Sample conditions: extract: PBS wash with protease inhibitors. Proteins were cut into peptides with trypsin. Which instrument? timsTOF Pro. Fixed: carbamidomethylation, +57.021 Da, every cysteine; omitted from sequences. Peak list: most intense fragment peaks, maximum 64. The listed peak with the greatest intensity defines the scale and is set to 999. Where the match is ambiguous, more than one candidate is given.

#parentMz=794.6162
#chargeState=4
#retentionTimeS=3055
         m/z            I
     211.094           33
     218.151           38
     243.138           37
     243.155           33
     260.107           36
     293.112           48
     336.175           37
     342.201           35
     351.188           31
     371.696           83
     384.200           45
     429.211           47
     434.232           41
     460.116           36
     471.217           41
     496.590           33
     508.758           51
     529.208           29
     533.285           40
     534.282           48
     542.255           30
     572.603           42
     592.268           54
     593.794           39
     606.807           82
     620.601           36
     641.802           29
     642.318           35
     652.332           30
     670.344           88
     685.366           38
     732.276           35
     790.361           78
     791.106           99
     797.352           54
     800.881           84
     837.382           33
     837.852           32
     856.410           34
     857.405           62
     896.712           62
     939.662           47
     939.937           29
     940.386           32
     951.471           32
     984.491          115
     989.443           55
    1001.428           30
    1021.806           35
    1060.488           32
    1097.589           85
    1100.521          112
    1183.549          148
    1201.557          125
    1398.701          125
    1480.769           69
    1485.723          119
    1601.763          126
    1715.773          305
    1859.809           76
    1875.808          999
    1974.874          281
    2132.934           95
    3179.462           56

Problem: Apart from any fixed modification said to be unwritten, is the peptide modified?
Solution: Negative.

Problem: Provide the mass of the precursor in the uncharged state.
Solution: Result 3174.436 Da; calc: (m/z − 1.00728) × 4.

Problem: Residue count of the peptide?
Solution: Residue count: 27.

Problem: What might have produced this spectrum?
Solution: LEVFHSGSWGTVCDDSWDIKDAHVVCR - 0.99

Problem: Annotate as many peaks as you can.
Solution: 533.285 = y4 | 670.344 = y5 | 856.410 = y7 | 984.491 = y8 | 1097.589 = y9 | 606.807 = y10++ | 1398.701 = y11 | 1485.723 = y12 | 800.881 = y13++ | 1715.773 = y14 | 572.603 = y14+++ | 1875.808 = y15 | 1974.874 = y16 | 2132.934 = y18 | 243.138 = b2 | 342.201 = b3 | 857.405 = b8 | 429.211 = b8++ | 1100.521 = b10 | 1201.557 = b11 | 1183.549 = b11-H2O | 592.268 = b11-H2O++ | 641.802 = b12-H2O++ | 790.361 = precursor-NH3++++ | 260.107 = internal VC | 384.200 = internal VFH